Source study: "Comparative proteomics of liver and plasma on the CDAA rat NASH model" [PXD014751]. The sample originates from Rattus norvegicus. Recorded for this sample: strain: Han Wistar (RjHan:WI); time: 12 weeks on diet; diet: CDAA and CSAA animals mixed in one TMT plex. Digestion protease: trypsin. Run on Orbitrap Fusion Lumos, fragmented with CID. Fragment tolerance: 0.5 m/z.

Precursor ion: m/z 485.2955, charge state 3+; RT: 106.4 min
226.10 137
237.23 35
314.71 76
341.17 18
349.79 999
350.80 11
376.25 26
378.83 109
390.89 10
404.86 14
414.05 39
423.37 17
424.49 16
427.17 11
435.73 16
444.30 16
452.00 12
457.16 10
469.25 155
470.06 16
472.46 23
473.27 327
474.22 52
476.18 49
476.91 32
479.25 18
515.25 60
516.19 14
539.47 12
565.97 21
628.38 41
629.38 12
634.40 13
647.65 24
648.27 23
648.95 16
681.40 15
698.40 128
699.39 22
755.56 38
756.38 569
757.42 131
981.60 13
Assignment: [TMT6plex]-GEVLQPQPK[TMT6plex]
Confidence in the match: 99%
PTMs: a TMT 6/10/11-plex tag on the N-terminus and a TMT 6/10/11-plex tag on K9
Calculated mass: 1452.8706 Da
Bonds covered: 5 of 8
Protein: Catechol-O-methyltransferase domain containing 1 (Comtd1, A0A8I5ZME1)
Position in protein: 233-241
Protein's organism: Rattus norvegicus
Stretches of unproven order: G1-V3, P6-Q7
Explained peaks: y1 +K[TMT6plex] at 376.25; y2 +P at 473.27; y2²⁺ at 237.23; y4 +PQ at 698.40; y4²⁺ at 349.79; y5²⁺ +Q at 414.05; b3 +[TMT6plex]-GEV at 515.25; b4 +L at 628.38; b4²⁺ at 314.71; b5 +Q at 756.38; b5²⁺ at 378.83; y2 isotope at 474.22; b3 isotope at 516.19; b4 isotope at 629.38; y4 isotope at 699.39; b5 isotope at 757.42